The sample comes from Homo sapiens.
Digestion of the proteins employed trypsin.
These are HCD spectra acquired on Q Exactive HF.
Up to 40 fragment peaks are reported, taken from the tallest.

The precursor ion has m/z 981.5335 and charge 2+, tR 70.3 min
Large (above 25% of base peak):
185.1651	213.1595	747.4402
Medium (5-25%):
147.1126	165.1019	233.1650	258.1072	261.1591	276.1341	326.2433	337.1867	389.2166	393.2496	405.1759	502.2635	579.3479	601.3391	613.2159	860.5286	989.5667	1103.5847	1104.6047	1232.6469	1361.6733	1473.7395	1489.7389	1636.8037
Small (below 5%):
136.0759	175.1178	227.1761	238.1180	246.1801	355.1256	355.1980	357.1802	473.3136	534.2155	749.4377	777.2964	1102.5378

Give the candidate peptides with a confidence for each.
VLIFQEENEIPASVFVK
Match confidence: near certain, 99%

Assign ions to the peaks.
147.1126 y1, 246.1801 y2, 393.2496 y3, 579.3479 y5, 747.4402 y7, 860.5286 y8, 989.5667 y9, 1232.6469 y11, 1489.7389 y13, 1636.8037 y14, 213.1595 b2, 326.2433 b3, 473.3136 b4, 1102.5378 b9, 185.1651 a2, 227.1761 internal-LI, 233.1650 internal-IF-CO, 258.1072 internal-QE, 261.1591 internal-IF, 276.1341 internal-FQ, 355.1980 internal-PASV, 389.2166 internal-IFQ, 405.1759 internal-FQE, 502.2635 internal-PASVF, 534.2155 internal-FQEE